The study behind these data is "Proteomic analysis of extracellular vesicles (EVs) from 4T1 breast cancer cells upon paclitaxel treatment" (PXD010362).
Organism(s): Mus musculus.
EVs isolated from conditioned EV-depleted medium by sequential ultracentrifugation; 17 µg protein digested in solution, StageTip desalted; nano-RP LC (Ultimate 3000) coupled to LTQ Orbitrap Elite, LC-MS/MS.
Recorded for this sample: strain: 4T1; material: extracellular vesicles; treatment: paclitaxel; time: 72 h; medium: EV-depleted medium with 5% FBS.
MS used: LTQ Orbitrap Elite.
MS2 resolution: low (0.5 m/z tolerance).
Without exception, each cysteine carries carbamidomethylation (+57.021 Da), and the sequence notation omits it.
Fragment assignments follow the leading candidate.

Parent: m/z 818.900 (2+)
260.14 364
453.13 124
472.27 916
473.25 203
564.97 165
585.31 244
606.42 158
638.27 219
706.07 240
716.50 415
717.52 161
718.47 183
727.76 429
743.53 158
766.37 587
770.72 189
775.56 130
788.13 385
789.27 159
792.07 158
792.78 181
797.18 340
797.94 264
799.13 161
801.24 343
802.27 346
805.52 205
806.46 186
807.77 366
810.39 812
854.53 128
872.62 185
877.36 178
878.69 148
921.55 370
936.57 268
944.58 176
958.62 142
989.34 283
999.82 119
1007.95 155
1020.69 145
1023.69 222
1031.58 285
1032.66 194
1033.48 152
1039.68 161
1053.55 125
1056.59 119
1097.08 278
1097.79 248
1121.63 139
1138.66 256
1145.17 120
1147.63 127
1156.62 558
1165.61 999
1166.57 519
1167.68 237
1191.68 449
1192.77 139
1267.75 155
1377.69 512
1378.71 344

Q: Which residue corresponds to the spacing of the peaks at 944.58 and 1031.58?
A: A gap of 87.00 fits serine (S), residue mass 87.03.

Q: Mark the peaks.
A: y2 = 260.14; y4 = 472.27; y5 = 585.31; y6 = 716.50; y8 = 944.58; y9 = 1031.58; y10 = 1191.68; b5 = 606.42; b8 = 921.55; b10 = 1165.61; b12 = 1377.69; b10-H2O = 1147.63; parent-H2O 2+ = 810.39; y4 M+1 = 473.25; y6 M+1 = 717.52; y9 M+1 = 1032.66; b10 M+1 = 1166.57; y10 M+1 = 1192.77; b12 M+1 = 1378.71

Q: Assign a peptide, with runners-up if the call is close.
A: TSEKCSLDMIPDLK
Reliability: 99%

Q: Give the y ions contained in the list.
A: y2, y4, y5, y6, y8, y9 and y10.